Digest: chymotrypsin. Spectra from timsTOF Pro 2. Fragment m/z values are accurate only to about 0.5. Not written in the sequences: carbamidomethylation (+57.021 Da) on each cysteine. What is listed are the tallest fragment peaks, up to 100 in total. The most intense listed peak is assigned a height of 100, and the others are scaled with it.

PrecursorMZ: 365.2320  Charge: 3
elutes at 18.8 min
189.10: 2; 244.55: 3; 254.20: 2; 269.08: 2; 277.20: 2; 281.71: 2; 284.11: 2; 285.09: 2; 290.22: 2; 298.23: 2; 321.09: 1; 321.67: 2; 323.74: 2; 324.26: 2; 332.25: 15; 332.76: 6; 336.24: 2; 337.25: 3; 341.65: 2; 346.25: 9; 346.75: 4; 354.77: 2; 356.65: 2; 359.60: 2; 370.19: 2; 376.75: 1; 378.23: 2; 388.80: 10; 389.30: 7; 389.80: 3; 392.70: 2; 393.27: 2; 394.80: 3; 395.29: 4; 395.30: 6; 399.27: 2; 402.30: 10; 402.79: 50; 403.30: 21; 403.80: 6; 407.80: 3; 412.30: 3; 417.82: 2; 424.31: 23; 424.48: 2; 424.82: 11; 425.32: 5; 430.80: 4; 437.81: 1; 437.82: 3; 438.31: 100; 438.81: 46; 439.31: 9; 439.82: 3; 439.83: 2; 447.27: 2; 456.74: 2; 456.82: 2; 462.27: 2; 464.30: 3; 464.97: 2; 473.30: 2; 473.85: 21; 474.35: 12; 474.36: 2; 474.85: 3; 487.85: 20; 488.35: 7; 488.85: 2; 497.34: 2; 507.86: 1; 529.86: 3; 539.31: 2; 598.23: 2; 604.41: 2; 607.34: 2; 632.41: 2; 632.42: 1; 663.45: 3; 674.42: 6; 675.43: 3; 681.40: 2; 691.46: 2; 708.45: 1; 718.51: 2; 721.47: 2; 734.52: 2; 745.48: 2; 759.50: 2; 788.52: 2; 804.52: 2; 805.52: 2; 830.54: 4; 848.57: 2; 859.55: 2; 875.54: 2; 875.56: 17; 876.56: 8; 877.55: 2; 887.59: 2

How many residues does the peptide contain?
10 amino acid residues.

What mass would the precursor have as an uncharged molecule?
Subtract 1.00728 from the m/z and multiply the result by 3: 1092.674 Da.

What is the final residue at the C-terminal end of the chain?
Threonine, i.e. T.

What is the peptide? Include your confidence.
RPRAPIIAVT, 99%

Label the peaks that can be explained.
  290.22 y3
  403.30 y4
  346.25 b6^2+
  402.79 b7^2+
  875.56 b8
  438.31 b8^2+
  487.85 b9^2+
  464.30 b4-NH3
  876.56 b8 isotope

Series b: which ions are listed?
b6, b7, b8 and b9.

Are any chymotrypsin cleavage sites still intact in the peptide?
None.

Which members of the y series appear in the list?
y3 and y4.